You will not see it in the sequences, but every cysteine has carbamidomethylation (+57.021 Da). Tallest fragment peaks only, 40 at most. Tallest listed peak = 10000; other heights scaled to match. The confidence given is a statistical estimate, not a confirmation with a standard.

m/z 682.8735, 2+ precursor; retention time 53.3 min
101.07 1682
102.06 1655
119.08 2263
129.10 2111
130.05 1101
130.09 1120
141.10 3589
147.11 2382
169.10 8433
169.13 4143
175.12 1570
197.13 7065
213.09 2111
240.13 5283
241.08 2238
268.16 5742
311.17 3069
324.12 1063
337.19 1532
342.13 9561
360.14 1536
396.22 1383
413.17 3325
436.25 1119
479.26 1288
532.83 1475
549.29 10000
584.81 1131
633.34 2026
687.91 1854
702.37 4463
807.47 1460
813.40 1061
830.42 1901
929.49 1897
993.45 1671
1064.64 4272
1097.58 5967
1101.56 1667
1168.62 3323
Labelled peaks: y1 +K 147.11 | y6 702.37 | y7 +Q 830.42 | y8 +V 929.49 | y10 +PA 1097.58 | y10++ 549.29 | y11 +A 1168.62 | y11++ 584.81 | y12++ +P 633.34 | b2 +VP 197.13 | b3 +A 268.16 | b5 +PA 436.25 | y1-H2O 129.10 | y1-NH3 130.09 | y7-NH3 813.40 | a2 169.13 | PA-CO internal 141.10 | PA internal 169.10 | APA internal 240.13 | PAPA internal 337.19 | PAVQ internal 396.22 | immonium Q 101.07 | immonium E 102.06
Peptide call: VPAPAVQPEESLK
Confidence: near certain
Mods: none | Formula: C61H101N15O20 | Calculated mass: 1363.7347 Da | Mass error: -1.7 ppm | Bonds covered: 7 of 12 | Taxon: Homo sapiens | Neutral mass: 1363.732 Da

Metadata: Sample from Homo sapiens. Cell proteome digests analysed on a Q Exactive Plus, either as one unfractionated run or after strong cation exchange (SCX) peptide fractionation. Fragmented by HCD.